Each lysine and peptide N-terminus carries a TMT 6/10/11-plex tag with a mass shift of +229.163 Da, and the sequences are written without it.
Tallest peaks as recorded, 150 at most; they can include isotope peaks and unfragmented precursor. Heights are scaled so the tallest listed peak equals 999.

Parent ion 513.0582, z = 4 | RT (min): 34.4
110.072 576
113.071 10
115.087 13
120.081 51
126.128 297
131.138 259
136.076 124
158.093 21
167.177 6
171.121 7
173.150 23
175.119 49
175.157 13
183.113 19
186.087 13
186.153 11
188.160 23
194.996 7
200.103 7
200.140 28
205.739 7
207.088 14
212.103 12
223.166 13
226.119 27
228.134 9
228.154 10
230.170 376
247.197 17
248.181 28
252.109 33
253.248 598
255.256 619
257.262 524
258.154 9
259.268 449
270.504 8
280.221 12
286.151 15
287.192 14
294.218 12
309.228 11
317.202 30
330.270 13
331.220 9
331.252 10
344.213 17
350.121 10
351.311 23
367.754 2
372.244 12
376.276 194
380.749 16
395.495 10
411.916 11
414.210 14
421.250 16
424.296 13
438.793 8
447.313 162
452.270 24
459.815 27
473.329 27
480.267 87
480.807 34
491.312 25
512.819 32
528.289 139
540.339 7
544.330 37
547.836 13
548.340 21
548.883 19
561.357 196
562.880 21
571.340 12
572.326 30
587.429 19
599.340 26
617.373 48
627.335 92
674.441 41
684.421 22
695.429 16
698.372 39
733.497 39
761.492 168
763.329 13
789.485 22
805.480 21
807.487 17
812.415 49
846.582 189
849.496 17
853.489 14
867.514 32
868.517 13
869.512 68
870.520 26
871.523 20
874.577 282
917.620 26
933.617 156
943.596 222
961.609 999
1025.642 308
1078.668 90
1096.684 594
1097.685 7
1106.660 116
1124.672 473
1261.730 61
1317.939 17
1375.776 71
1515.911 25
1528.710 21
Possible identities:
1. KSSISYHNINAK (99%)
Theoretical neutral mass: 2048.1987 Da | Error: +2.4 ppm | Bonds covered: 10 of 11 | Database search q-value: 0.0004 | Protein match: p54 protein (p54, O49927) | Residues: 376-387 | Taxon: Pisum sativum | Observed mass: 2048.204 Da
Fragment matches: 961.609 is b5; 1096.684 is a6; 110.072 is imm. H; 1124.672 is b6; 230.170 is tag ion; 126.128 is reporter; 874.577 is b4; 131.138 is reporter; 943.596 is b5-H2O; 561.357 is y3; 376.276 is y1; 846.582 is a4; 761.492 is b3; 447.313 is y2; 933.617 is a5; 136.076 is imm. Y; 1106.660 is b6-H2O; 1375.776 is b8; 1261.730 is b7; 674.441 is y4; 733.497 is a3; 544.330 is y3-NH3; 252.109 is int HN; 200.140 is int NI-CO; 158.093 is int NA-CO; 587.429 is b1; 421.250 is b7^3+; 186.087 is int NA; 294.218 is b1^2+; 372.244 is b3-H2O^2+; 228.134 is int NI; 1097.685 is a6 isotope

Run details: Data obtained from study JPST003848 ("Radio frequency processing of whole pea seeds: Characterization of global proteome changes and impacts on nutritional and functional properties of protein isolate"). Origin (species): Lathyrus oleraceus subsp. oleraceus. Sample conditions: material: seed protein isolate. Proteins were subjected to digestion with trypsin. Acquired on Q Exactive.